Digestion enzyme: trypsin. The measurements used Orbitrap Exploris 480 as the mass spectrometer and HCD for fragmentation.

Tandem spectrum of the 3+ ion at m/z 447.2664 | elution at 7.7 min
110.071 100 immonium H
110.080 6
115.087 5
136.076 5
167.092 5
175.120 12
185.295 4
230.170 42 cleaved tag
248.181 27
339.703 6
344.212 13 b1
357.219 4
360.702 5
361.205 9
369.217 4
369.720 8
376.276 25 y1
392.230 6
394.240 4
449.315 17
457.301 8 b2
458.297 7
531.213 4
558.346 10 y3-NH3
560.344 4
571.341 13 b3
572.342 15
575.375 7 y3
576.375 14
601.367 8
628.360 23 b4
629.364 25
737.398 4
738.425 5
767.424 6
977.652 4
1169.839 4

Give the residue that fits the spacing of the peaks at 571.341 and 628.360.
The gap comes to 57.019. The residue that fits is glycine (G), residue mass 57.021.

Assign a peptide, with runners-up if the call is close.
[+229.1629]-NINGHQAK[+229.1629]
Conf.: very high
Competing matches: none

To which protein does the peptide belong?
Metalloproteinase inhibitor 2 (TIMP2, P16035), residues 182 to 189.

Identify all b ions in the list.
b1, b2, b3 and b4.

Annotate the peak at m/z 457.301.
It is b2 at m/z 457.301: the first 2 residues (NI), charge 1+.

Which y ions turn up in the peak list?
y1 and y3.